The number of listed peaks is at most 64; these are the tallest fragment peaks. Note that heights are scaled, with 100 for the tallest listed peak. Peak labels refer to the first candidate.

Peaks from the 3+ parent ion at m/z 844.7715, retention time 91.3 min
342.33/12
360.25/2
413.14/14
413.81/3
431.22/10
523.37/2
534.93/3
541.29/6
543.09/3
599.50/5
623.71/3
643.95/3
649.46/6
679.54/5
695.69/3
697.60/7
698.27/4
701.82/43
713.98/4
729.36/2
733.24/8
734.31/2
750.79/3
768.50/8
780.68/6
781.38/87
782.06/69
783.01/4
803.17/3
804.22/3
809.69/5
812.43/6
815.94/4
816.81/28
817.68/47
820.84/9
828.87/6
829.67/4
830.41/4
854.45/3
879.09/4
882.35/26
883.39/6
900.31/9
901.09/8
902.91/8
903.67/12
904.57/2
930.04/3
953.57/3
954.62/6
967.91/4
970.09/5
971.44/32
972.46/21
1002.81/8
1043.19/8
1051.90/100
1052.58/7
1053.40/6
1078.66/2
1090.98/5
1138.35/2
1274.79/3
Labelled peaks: y10++ 781.38 | y11++ +A 816.81 | y16++ 1051.90 | y16+++ 701.82 | b3 +[Acetyl]-SET 360.25 | b4 +A 431.22 | b9 900.31 | b10 +A 971.44 | b4-H2O 413.14 | b9-H2O 882.35 | b9-H2O isotope 883.39 | b10 isotope 972.46
Best candidate: [Acetyl]-SETAPAETAAPAPVEK[TMT6plex]S[Phospho]PAK[TMT6plex] (confidence 99%)
Calculated mass: 2531.2926 Da
Matched intensity: 51%
Bond coverage: 4 of 19
Precursor neutral mass: 2531.293 Da
Residues whose order the peaks leave open: S1-T3, P5-A9, P11-K20

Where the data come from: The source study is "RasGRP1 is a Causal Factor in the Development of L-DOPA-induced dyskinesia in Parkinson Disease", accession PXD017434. The sample was taken from Mus musculus. Experimental condition: material: striatum; treatment: L-DOPA; extract: phosphopeptide enrichment (Fe-NTA). The peptides come from proteins digested with trypsin. The measurements used Orbitrap Fusion as the mass spectrometer and CID for fragmentation. Fragments were measured at unit resolution, so match them within 0.5 m/z.